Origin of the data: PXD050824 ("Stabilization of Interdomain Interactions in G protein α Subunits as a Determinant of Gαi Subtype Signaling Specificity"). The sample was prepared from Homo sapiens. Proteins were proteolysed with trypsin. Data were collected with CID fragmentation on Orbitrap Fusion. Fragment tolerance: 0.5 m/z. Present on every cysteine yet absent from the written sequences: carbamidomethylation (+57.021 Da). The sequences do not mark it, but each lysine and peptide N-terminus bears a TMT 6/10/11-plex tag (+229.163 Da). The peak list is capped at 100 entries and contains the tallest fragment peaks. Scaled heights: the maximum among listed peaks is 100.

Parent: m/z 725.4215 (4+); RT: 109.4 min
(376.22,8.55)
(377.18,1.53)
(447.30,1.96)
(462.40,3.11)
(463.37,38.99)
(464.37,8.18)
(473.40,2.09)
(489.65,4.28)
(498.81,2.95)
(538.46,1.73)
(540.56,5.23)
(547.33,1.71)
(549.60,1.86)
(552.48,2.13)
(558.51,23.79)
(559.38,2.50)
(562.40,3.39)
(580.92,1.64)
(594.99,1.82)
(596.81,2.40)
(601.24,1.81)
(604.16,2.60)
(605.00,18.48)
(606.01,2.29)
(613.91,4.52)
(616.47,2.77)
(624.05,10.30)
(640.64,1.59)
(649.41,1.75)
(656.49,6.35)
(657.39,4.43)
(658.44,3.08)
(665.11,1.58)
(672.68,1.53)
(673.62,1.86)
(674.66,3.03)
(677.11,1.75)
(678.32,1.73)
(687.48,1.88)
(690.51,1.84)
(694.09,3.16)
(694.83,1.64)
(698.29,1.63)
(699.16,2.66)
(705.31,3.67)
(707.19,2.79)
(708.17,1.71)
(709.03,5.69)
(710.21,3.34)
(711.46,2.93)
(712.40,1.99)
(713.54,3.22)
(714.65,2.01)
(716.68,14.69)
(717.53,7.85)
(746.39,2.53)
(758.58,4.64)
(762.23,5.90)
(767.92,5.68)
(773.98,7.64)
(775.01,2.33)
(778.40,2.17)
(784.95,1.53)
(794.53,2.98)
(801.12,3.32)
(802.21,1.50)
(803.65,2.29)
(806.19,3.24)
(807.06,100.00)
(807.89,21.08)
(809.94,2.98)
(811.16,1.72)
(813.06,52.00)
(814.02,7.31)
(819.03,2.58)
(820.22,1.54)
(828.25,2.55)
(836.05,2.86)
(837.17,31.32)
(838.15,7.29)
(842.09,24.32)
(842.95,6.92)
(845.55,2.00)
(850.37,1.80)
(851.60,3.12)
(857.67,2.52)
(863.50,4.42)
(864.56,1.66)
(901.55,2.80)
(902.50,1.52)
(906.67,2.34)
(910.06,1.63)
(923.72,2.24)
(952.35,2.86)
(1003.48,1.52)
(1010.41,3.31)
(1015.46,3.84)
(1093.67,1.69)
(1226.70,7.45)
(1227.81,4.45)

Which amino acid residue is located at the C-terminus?
K (lysine).

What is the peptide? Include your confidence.
1) VVSTPPSVTEPPEKELSTVSK: almost certain

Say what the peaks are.
376.22 → y1
463.37 → y2
562.40 → y3
863.50 → y6
837.17 → y11++
558.51 → y11+++
901.55 → y12++
616.47 → b4
713.54 → b5
1226.70 → b10
845.55 → y6-H2O
605.00 → b10-H2O++
377.18 → y1 isotope
464.37 → y2 isotope
864.56 → y6 isotope
1227.81 → b10 isotope

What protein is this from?
A-kinase anchor protein 1, mitochondrial (AKAP1, Q92667), residues 67 to 87.

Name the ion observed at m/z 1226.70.
The peak at m/z 1226.70 is b10: the first 10 residues (VVSTPPSVTE), charge 1+.

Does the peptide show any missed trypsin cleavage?
Yes, 1: after K14.

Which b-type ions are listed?
b4, b5 and b10.